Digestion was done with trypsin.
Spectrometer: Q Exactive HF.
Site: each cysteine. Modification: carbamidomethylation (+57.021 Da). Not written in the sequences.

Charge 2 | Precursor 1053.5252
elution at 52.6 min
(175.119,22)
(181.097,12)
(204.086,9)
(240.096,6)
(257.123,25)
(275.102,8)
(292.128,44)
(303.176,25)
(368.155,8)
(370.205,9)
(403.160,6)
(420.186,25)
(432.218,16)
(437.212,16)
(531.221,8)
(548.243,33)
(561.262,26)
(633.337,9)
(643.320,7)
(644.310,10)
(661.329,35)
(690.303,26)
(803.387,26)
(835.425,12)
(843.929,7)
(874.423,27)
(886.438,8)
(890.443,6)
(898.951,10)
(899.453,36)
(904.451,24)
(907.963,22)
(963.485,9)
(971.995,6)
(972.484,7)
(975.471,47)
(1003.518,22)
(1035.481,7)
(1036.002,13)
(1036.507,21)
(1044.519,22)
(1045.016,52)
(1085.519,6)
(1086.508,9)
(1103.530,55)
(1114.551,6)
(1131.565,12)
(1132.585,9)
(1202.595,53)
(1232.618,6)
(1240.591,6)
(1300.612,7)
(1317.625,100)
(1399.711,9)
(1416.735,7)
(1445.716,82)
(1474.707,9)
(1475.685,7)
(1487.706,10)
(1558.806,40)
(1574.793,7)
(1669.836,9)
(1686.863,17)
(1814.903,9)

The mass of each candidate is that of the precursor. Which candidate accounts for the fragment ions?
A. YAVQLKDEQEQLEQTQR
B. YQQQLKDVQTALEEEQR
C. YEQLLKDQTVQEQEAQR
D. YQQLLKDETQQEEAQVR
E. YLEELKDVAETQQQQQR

Answer: B
Matched b and y ion counts: 6 for A, 27 for B, 3 for C, 8 for D and 3 for E.

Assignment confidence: almost certain
Peak identities: 175.119 is y1, 257.123 is QQ internal, 275.102 is b2-NH3, 292.128 is b2, 303.176 is y2, 370.205 is QQL internal, 403.160 is b3-NH3, 420.186 is b3, 432.218 is y3, 531.221 is b4-NH3, 548.243 is b4, 561.262 is y4, 633.337 is a5, 643.320 is b5-H2O, 661.329 is b5, 690.303 is y5, 803.387 is y6, 835.425 is y14-NH3(2+), 843.929 is y14(2+), 874.423 is y7, 886.438 is b7-H2O, 898.951 is y15-H2O(2+), 899.453 is y15-NH3(2+), 904.451 is b7, 907.963 is y15(2+), 963.485 is y16-NH3(2+), 971.995 is y16(2+), 975.471 is y8, 1003.518 is b8, 1044.519 is p-H2O(2+), 1045.016 is p-NH3(2+), 1085.519 is y9-H2O, 1086.508 is y9-NH3, 1103.530 is y9, 1114.551 is b9-NH3, 1131.565 is b9, 1202.595 is y10, 1232.618 is b10, 1317.625 is y11, 1399.711 is b12-NH3, 1416.735 is b12, 1445.716 is y12, 1558.806 is y13, 1669.836 is y14-NH3, 1686.863 is y14, 1814.903 is y15